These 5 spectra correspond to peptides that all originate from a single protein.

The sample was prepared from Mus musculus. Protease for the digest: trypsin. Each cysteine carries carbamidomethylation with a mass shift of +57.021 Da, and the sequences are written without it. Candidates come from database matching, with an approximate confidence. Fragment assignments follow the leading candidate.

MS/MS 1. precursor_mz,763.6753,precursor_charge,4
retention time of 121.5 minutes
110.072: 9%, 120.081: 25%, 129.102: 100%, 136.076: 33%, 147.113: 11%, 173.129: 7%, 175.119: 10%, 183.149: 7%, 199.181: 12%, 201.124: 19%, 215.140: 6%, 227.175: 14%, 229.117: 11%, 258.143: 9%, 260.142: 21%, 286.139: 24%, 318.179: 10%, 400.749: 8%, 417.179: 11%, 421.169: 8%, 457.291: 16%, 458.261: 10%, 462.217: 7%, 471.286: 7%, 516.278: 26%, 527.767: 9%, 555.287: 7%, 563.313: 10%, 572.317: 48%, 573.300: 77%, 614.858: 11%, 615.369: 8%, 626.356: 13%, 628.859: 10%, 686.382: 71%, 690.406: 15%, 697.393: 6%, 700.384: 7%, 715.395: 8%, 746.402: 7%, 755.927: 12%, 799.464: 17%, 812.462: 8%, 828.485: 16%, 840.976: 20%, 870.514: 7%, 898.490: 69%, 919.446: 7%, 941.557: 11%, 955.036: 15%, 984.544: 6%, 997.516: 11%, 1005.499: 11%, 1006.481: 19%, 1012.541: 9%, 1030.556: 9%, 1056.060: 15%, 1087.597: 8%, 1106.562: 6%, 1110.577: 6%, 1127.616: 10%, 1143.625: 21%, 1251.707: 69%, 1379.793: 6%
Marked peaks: 147.113 -> y(1), 318.179 -> y(4), 516.278 -> y(6), 573.300 -> y(7), 686.382 -> y(8), 799.464 -> y(9), 870.514 -> y(10), 984.544 -> y(11), 1251.707 -> y(14), 626.356 -> y(14)++, 1379.793 -> y(15), 690.406 -> y(15)++, 755.927 -> y(16)++, 812.462 -> y(17)++, 840.976 -> y(18)++, 898.490 -> y(19)++, 955.036 -> y(20)++, 1012.541 -> y(21)++, 1056.060 -> y(22)++, 458.261 -> b(4), 715.395 -> b(6), 828.485 -> b(7), 941.557 -> b(8), 471.286 -> b(8)++, 1143.625 -> b(10), 572.317 -> b(10)++, 628.859 -> b(11)++, 129.102 -> y(1)-H2O, 555.287 -> y(7)-H2O, 697.393 -> b(6)-H2O, 563.313 -> b(10)-H2O++, 173.129 -> internal TV-CO, 199.181 -> internal IL-CO, 201.124 -> internal TV, 227.175 -> internal IL, 229.117 -> internal VE, 258.143 -> internal EK, 260.142 -> internal MK, 286.139 -> internal IN[Deamidated]G, 417.179 -> internal N[Deamidated]GIM
Likeliest peptide: KTVEKEILSDIN[Deamidated]GIMKPGLNAILGPTGGGK
Estimated probability: 0.99
Other possibilities: none close

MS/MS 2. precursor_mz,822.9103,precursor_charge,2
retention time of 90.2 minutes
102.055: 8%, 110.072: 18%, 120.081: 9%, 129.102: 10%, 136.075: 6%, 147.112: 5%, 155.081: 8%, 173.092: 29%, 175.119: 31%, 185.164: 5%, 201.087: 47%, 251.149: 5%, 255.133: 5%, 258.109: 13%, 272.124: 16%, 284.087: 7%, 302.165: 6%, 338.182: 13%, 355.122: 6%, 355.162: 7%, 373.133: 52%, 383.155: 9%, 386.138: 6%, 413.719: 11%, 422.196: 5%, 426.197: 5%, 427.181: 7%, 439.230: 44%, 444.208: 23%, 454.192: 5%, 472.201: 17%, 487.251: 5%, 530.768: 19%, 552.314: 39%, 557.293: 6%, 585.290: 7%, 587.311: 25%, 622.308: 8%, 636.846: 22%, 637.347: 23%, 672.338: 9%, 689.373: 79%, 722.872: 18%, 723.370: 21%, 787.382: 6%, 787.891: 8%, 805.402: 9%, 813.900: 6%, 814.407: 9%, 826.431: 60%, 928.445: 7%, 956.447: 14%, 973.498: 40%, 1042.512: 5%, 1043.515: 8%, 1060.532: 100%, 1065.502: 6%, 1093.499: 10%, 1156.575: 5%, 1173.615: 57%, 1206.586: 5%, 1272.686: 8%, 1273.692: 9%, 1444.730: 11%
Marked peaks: 175.119 -> y(1), 338.182 -> y(2), 439.230 -> y(3), 552.314 -> y(4), 689.373 -> y(5), 826.431 -> y(6), 973.498 -> y(7), 487.251 -> y(7)++, 1060.532 -> y(8), 530.768 -> y(8)++, 1173.615 -> y(9), 587.311 -> y(9)++, 1272.686 -> y(10), 636.846 -> y(10)++, 1444.730 -> y(12), 722.872 -> y(12)++, 201.087 -> b(2), 258.109 -> b(3), 373.133 -> b(4), 472.201 -> b(5), 585.290 -> b(6), 956.447 -> b(9), 1093.499 -> b(10), 1206.586 -> b(11), 1042.512 -> y(8)-H2O, 355.122 -> b(4)-H2O, 454.192 -> b(5)-H2O, 173.092 -> a(2), 444.208 -> a(5), 557.293 -> a(6), 928.445 -> a(9), 813.900 -> precursor-H2O++, 251.149 -> internal HI, 272.124 -> internal GDV, 422.196 -> internal FHH, 102.055 -> Imm-E, 110.072 -> Imm-H, 120.081 -> Imm-F, 136.075 -> Imm-Y, 637.347 -> y(10)++ isotope, 723.370 -> y(12)++ isotope, 814.407 -> precursor-H2O++ isotope, 1273.692 -> y(10) isotope
Likeliest peptide: AEGDVLSFHHITYR
Estimated probability: 0.99
Other possibilities: none close

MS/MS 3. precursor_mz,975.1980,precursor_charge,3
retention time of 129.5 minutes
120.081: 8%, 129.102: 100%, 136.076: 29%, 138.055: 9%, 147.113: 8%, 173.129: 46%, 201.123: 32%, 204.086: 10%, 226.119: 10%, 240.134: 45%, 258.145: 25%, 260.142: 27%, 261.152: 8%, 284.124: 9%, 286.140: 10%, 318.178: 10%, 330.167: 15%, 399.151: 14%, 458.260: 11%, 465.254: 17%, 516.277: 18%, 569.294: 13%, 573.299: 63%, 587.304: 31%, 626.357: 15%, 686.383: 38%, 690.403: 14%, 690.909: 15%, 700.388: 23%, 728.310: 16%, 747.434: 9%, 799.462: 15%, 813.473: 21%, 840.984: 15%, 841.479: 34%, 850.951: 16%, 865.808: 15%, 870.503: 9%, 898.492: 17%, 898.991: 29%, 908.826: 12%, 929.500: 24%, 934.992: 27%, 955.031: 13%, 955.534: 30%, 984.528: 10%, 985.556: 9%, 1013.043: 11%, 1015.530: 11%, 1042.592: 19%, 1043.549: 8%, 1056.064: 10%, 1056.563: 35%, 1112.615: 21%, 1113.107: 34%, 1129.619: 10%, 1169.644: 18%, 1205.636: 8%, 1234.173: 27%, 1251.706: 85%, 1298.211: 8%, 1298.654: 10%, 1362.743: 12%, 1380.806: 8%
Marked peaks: 147.113 -> y(1), 261.152 -> y(3), 318.178 -> y(4), 516.277 -> y(6), 573.299 -> y(7), 686.383 -> y(8), 799.462 -> y(9), 870.503 -> y(10), 1251.706 -> y(14), 626.357 -> y(14)++, 690.403 -> y(15)++, 840.984 -> y(18)++, 898.492 -> y(19)++, 955.031 -> y(20)++, 1056.064 -> y(22)++, 1112.615 -> y(23)++, 201.123 -> b(2), 330.167 -> b(3), 458.260 -> b(4), 587.304 -> b(5), 700.388 -> b(6), 813.473 -> b(7), 1015.530 -> b(9), 129.102 -> y(1)-H2O, 569.294 -> b(5)-H2O, 173.129 -> a(2), 240.134 -> internal EK-H2O, 258.145 -> internal EK, 260.142 -> internal MK, 286.140 -> internal IN[Deamidated]G, 690.909 -> y(15)++ isotope, 898.991 -> y(19)++ isotope, 1113.107 -> y(23)++ isotope
Likeliest peptide: TVEKEILSDIN[Deamidated]GIMKPGLNAILGPTGGGK
Estimated probability: 0.95
Other possibilities: none close

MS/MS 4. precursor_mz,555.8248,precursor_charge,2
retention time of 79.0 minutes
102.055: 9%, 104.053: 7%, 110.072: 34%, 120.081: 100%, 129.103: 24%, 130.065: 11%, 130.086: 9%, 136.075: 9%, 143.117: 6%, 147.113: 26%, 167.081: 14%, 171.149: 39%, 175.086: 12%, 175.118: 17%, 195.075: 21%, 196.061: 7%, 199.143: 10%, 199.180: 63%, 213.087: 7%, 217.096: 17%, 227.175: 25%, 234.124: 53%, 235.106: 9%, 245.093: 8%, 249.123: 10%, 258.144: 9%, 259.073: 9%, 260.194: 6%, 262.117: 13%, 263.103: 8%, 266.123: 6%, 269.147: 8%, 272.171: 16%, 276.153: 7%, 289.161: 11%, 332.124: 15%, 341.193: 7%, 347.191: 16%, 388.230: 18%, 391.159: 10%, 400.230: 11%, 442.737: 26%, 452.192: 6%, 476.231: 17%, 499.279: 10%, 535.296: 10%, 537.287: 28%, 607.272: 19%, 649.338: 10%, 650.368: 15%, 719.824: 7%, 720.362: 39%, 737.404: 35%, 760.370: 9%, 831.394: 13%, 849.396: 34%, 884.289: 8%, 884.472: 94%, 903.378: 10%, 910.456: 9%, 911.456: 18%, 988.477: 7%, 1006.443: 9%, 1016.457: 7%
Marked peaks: 175.118 -> y(1), 272.171 -> y(2), 400.230 -> y(3), 537.287 -> y(4), 269.147 -> y(4)++, 650.368 -> y(5), 737.404 -> y(6), 884.472 -> y(7), 442.737 -> y(7)++, 499.279 -> y(8)++, 227.175 -> b(2), 199.180 -> a(2), 217.096 -> internal FS-H2O, 235.106 -> internal FS, 266.123 -> internal HQ, 110.072 -> Imm-H, 120.081 -> Imm-F
Likeliest peptide: IIFSIHQPR
Estimated probability: 0.99
Other possibilities: none close

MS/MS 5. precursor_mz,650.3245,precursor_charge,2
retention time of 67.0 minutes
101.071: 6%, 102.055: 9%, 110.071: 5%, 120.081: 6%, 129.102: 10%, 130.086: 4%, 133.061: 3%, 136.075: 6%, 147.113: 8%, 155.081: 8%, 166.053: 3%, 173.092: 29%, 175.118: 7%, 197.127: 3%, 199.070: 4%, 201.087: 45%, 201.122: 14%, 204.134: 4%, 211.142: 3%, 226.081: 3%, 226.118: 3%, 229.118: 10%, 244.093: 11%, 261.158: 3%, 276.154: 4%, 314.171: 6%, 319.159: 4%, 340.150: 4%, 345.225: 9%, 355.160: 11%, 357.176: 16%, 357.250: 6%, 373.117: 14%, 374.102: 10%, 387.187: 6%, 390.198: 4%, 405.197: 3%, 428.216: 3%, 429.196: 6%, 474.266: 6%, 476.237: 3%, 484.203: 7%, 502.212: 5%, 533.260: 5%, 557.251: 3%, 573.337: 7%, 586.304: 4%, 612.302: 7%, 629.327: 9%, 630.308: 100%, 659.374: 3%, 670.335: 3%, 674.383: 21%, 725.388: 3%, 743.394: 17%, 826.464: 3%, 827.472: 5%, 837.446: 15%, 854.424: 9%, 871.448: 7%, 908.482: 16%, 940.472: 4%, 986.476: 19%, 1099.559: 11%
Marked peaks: 147.113 -> y(1), 276.154 -> y(2), 405.197 -> y(3), 476.237 -> y(4), 533.260 -> y(5), 630.308 -> y(6), 743.394 -> y(7), 871.448 -> y(8), 986.476 -> y(9), 1099.559 -> y(10), 201.087 -> b(2), 314.171 -> b(3), 429.196 -> b(4), 557.251 -> b(5), 670.335 -> b(6), 129.102 -> y(1)-H2O, 130.086 -> y(1)-NH3, 387.187 -> y(3)-H2O, 612.302 -> y(6)-H2O, 725.388 -> y(7)-H2O, 854.424 -> y(8)-NH3, 173.092 -> a(2), 155.081 -> internal PG, 201.122 -> internal LD-CO, 211.142 -> internal LP, 226.118 -> internal PGA, 229.118 -> internal LD, 244.093 -> internal DQ, 355.160 -> internal PGAQ[Deamidated], 357.176 -> internal LDQ, 484.203 -> internal PGAQ[Deamidated]E, 101.071 -> Imm-Q, 102.055 -> Imm-E
Likeliest peptide: AELDQLPGAQ[Deamidated]EK
Estimated probability: 0.99
Other possibilities: none close

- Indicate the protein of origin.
  Broad substrate specificity ATP-binding cassette transporter ABCG2 (Abcg2, Q7TMS5).

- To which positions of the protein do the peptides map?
  AEGDVLSFHHITYR (32-45), KTVEKEILSDINGIMKPGLNAILGPTGGGK (56-85), TVEKEILSDINGIMKPGLNAILGPTGGGK (57-85), IIFSIHQPR (237-245), AELDQLPGAQEK (347-358).

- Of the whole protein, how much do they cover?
  They account for 65 of the protein's 657 residues (10%).